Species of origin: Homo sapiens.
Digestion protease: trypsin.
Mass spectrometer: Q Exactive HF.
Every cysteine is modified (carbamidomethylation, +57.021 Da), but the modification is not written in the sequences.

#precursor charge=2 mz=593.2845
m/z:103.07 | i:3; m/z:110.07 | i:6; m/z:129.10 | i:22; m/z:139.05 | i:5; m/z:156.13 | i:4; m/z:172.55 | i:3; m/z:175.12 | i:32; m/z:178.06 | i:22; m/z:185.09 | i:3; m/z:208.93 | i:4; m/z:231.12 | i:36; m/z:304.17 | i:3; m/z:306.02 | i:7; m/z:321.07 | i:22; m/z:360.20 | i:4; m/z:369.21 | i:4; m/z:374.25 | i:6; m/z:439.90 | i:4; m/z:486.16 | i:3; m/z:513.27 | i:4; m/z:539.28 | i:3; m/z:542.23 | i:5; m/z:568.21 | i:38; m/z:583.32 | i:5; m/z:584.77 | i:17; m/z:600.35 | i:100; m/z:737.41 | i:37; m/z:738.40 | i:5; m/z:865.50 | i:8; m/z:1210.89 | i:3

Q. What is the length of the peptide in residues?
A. 9 amino acid residues.

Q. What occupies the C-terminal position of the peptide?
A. That is arginine (R).

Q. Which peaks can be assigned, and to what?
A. 600.35 y5 | 568.21 b4-H2O | 737.41 y6 | 175.12 y1 | 321.07 b2 | 584.77 precursor-NH3^2 | 865.50 y7 | 110.07 imm(H) | 374.25 y3 | 583.32 y5-NH3 | 513.27 y8^2 | 369.21 y6^2 | 360.20 y6-H2O^2

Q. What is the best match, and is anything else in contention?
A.
1) CCKHPEAKR, 99%